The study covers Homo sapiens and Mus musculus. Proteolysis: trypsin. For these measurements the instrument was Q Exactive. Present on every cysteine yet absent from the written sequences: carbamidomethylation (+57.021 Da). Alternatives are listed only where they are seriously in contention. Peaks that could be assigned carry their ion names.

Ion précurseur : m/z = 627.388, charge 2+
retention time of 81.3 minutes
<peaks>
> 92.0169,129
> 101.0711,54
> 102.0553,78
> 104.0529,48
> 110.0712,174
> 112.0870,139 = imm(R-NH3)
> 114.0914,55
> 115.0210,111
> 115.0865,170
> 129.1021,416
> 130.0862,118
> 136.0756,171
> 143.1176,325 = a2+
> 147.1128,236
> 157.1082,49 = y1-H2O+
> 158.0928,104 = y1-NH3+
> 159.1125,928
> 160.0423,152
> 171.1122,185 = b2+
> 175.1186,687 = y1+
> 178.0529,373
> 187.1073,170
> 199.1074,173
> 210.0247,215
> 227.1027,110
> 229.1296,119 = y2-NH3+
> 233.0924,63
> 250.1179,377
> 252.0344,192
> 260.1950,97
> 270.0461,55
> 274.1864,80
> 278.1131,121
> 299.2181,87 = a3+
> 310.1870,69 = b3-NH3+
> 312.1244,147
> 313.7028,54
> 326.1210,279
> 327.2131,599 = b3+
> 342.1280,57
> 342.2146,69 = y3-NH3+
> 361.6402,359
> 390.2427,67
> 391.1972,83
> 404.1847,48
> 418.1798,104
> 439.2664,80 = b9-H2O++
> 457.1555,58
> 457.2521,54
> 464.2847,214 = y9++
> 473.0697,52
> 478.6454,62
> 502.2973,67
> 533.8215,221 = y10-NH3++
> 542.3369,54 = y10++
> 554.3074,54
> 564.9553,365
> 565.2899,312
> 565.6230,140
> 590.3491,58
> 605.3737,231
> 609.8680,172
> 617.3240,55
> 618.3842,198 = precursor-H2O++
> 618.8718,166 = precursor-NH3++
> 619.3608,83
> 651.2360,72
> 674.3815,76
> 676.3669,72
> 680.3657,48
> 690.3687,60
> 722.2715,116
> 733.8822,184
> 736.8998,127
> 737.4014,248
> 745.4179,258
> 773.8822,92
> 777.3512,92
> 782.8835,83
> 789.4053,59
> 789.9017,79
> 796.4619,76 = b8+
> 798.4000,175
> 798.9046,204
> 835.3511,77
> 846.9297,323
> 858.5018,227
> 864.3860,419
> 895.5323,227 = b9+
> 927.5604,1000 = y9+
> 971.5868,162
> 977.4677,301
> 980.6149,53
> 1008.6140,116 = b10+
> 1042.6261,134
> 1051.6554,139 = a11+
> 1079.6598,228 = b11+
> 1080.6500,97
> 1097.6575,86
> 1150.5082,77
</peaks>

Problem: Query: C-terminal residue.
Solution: Arginine (R).

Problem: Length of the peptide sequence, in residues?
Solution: Peptide length = 12 residues.

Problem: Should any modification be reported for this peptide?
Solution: The answer is no.

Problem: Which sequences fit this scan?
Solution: GIRPGLTTVLAR (99%)
Apparently also in the isolation window: SVPEDDGHALLAERIEK [z=3] - 147.1128 -> y1+; 187.1073 -> b2+; 674.3815 -> y5+; 745.4179 -> y6+; 858.5018 -> y7+; 971.5868 -> y8+; 1042.6261 -> y9+